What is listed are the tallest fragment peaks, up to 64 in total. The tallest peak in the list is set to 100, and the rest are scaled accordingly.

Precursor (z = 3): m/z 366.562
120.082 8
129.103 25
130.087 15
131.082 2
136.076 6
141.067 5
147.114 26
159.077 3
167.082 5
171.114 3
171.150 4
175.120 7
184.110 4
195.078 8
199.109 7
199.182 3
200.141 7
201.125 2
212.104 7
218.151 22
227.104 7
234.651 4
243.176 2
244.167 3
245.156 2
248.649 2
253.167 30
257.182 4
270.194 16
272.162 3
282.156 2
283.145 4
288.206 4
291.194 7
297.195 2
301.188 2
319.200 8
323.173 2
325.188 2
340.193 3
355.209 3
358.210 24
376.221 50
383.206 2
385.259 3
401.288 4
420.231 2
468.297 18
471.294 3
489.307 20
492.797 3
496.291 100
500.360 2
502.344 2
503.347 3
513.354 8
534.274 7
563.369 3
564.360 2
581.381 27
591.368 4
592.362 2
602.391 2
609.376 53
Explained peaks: y(1) (147.114), y(2) (218.151), y(3) (319.200), y(4) (376.221), y(5) (489.307), y(5) 2+ (245.156), y(6) (602.391), y(9) 2+ (492.797), b(2) (270.194), b(4) (496.291), b(4) 2+ (248.649), b(5) (609.376), y(1)-H2O (129.103), y(1)-NH3 (130.087), y(2)-H2O (200.141), y(2)-NH3 (201.125), y(3)-H2O (301.188), y(4)-H2O (358.210), y(5)-H2O (471.294), b(2)-NH3 (253.167), b(3)-H2O 2+ (175.120), b(5)-H2O (591.368), a(4) (468.297), a(5) (581.381), int. GT-CO (131.082), int. GT-H2O (141.067), int. GT (159.077), int. LG (171.114), int. PE-CO (199.109), int. PE (227.104), int. LGT (272.162), int. RPE (383.206)
Assignment: IRPELLGTAK (confidence 0.99)
PTMs: none | Molecular formula: C49H88N14O14 | Calculated mass: 1096.6604 Da | Bond coverage: 8 of 9 | Order taken from the database: P3-E4

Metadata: Sampled organism(s): Arabidopsis thaliana. Sample details: strain: Col-0; genotype: wild type; material: seedlings (cotyledons); treatment: lincomycin; time: 6 days after sowing; extract: soluble protein fraction. The peptides result from digestion with trypsin. Analysis was carried out on Q Exactive.